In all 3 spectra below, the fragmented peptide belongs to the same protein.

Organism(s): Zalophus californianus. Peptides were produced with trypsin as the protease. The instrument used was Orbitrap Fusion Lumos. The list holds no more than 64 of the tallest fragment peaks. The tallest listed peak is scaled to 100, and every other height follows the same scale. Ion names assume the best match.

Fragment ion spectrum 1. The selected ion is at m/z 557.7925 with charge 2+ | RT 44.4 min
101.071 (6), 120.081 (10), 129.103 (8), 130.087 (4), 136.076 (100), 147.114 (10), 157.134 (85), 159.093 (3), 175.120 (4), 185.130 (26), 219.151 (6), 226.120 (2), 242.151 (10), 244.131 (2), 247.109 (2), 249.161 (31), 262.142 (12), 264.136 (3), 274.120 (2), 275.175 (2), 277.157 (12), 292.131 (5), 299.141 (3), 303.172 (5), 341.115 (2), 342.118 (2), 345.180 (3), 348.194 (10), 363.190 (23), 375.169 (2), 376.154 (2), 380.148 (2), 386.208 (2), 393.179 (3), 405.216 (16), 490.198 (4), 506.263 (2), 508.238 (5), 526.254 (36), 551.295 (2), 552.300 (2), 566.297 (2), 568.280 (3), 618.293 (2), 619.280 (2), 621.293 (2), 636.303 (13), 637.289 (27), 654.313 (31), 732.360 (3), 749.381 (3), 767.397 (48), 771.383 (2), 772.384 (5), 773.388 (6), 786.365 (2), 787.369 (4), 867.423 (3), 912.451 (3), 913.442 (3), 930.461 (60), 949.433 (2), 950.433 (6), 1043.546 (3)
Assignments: y1 (147.114), y2 (262.142), y3 (363.190), y4 (526.254), y5 (654.313), y6 (767.397), y7 (930.461), y8 (1043.546), b2 (185.130), b3 (348.194), y1-H2O (129.103), y1-NH3 (130.087), y2-H2O (244.131), y3-H2O (345.180), y4-H2O (508.238), y5-H2O (636.303), y5-NH3 (637.289), y6-H2O (749.381), y7-H2O (912.451), y7-NH3 (913.442), a2 (157.134), int(LQ) (242.151), int(LY-CO) (249.161), int(QY-CO) (264.136), int(LY) (277.157), int(QY) (292.131), int(QYT-H2O) (375.169), int(YTD) (380.148), int(QYT) (393.179), int(YLQ) (405.216), int(LQYT) (506.263), int(YLQY) (568.280), immonium Q (101.071), immonium Y (136.076)
Potential peptides:
1. ALYLQYTDK (almost certain)

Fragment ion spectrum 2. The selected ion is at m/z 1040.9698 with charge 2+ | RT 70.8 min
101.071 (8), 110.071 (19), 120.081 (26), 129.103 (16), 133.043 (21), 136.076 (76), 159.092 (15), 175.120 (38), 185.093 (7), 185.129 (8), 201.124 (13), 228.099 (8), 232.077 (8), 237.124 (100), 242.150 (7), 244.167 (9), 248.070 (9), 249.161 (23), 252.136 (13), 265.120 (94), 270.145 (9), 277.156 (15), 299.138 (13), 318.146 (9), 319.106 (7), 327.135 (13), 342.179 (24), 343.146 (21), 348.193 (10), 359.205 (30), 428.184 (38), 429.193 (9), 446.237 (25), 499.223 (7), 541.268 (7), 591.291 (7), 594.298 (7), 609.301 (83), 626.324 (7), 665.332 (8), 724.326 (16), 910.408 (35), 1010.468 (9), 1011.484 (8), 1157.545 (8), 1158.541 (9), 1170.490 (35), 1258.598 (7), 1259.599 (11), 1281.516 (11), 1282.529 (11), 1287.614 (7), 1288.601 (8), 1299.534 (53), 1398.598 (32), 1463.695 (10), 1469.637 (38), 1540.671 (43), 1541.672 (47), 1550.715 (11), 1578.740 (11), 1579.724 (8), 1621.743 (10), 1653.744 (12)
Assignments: y1 (175.120), y3 (359.205), y4 (446.237), y5 (609.301), y6 (724.326), y7 (910.408), y9 (1170.490), y10 (1299.534), y11 (1398.598), y12 (1469.637), y13 (1540.671), y14 (1653.744), b2 (265.120), b3 (428.184), b4 (541.268), y3-NH3 (342.179), y5-H2O (591.291), y10-H2O (1281.516), b5-H2O (594.298), b6-H2O (665.332), a2 (237.124), int(SP) (185.093), int(IA) (185.129), int(AAV) (242.150), int(YI-CO) (249.161), int(YI) (277.156), int(YY-CO) (299.138), int(YY) (327.135), int(YIA) (348.193), immonium Y (136.076), immonium W (159.092), y10-H2O isotope (1282.529), y13 isotope (1541.672)
Potential peptides:
1. TYYIAAVEMEWDYSPSR (almost certain)

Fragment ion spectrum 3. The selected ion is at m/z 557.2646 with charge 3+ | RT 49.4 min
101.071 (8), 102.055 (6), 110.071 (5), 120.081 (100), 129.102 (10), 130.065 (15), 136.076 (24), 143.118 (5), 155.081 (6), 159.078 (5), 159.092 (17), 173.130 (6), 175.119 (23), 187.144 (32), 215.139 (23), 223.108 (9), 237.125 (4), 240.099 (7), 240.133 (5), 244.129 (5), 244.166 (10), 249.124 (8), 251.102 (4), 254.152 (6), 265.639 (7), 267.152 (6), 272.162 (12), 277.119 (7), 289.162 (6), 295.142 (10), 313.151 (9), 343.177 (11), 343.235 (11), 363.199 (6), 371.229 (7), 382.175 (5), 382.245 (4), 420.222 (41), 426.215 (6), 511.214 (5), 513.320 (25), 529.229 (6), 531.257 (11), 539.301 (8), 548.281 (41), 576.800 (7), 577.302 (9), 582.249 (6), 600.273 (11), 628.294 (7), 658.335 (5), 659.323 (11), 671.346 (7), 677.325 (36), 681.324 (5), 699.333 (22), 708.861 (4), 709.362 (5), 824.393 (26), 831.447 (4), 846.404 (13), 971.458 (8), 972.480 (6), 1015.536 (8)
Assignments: y1 (175.119), y3 (363.199), y4 (420.222), y5 (548.281), y6 (677.325), y7 (824.393), y8 (971.458), b4 (313.151), b8 (699.333), b9 (846.404), y5-NH3 (531.257), y5-H2O++ (265.639), b4-H2O (295.142), b7-H2O (582.249), b8-H2O (681.324), int(PG) (155.081), int(SA) (159.078), int(FE-CO) (249.124), int(FE) (277.119), int(PGSASE) (529.229), immonium Q (101.071), immonium E (102.055), immonium F (120.081)
Potential peptides:
1. APGSASEVFFEQGSTR (almost certain)

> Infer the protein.
Ceruloplasmin (LOC113918504, A0A6J2CL08).

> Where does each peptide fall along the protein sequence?
ALYLQYTDK (69-77), APGSASEVFFEQGSTR (399-414), TYYIAAVEMEWDYSPSR (733-749).

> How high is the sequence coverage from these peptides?
42/1094 residues (4%).